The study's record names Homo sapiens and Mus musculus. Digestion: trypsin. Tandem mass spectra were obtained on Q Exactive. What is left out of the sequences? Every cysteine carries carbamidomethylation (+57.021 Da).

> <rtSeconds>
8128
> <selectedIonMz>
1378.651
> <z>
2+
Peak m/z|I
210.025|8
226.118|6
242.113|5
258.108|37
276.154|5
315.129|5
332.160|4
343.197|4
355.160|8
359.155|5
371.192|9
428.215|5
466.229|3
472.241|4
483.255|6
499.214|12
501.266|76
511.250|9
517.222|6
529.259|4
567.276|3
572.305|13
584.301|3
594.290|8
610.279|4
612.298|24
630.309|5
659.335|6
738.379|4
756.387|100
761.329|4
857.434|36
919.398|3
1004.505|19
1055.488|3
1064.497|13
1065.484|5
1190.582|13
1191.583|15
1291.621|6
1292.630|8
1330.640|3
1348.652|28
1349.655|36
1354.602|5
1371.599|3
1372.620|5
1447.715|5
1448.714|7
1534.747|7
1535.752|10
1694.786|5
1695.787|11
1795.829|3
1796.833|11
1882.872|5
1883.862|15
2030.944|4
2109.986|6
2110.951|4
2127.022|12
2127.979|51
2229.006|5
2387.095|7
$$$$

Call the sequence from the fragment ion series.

The precursor at m/z 1378.651, charge 2+, has a neutral mass of 2755.287 Da.

y-ion series, C-terminus onward, starting at 19.018 (water plus a proton):
y2 276.154: +257.136 = a gap that could be A + W, or E + K, or R + T
y4 501.266: +225.112 = a gap that could be P + Q
y5 572.305: +71.039 = A
y6 659.335: +87.030 = S
y7 756.387: +97.052 = P
y8 857.434: +101.047 = T
y9 1004.505: +147.071 = F
y10 1190.582: +186.077 = W
y11 1291.621: +101.039 = T
y12 1348.652: +57.031 = G
y13 1447.715: +99.063 = V
y14 1534.747: +87.032 = S
y15 1694.786: +160.039 = C(+57.02)
y16 1795.829: +101.043 = T
y17 1882.872: +87.043 = S
From the end of the y ladder to the whole peptide (MH+): 873.42 = a gap (residues unknown)

Stepping through the b ions from the N-terminus, beginning from a proton (1.007):
b? 258.108: +257.101 = a gap that could be A + W, or C(+57.02) + P, or E + Q
b? 371.192: +113.084 = L/I
b? 428.215: +57.023 = G
b? 529.259: +101.044 = T
b? 630.309: +101.050 = T

From b 630.309, y 1882.872 and the neutral mass: 244.12 = a gap that could be F + P, or L/I + M

From these steps alone: {257.101}LGTT{244.12}STCSVGTWFTPSA{225.112}{257.136}. Mass does not tell L from I, so L stands for either.

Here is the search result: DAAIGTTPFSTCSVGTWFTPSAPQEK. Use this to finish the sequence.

- DAA: calculated 257.101, observed 257.101
- PF: calculated 244.121, observed 244.12
- PQ: calculated 225.111, observed 225.112
- EK: calculated 257.138, observed 257.136
The whole peptide comes to 2755.280 Da, against 2755.287 measured.

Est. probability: 99%
Annotated peaks: [(756.387, "y7"), (501.266, "y4"), (258.108, "b3"), (1349.655, "y12 13C"), (857.434, "y8"), (1348.652, "y12"), (612.298, "b7-H2O"), (1004.505, "y9"), (1191.583, "y10 13C"), (1190.582, "y10"), (572.305, "y5"), (1535.752, "y14 13C"), (371.192, "b4"), (511.250, "b6-H2O"), (355.160, "int(PQE)"), (1292.630, "y11 13C"), (1448.714, "y13 13C"), (1534.747, "y14"), (1291.621, "y11"), (226.118, "int(PQ)"), (659.335, "y6"), (483.255, "y4-H2O"), (1694.786, "y15"), (1882.872, "y17"), (1447.715, "y13"), (276.154, "y2"), (428.215, "b5"), (630.309, "b7"), (529.259, "b6"), (343.197, "a4"), (332.160, "int(PFS)"), (738.379, "y7-H2O"), (610.279, "int(PSAPQE)"), (1055.488, "y19-NH3(2+)"), (1330.640, "y12-H2O"), (1795.829, "y16")]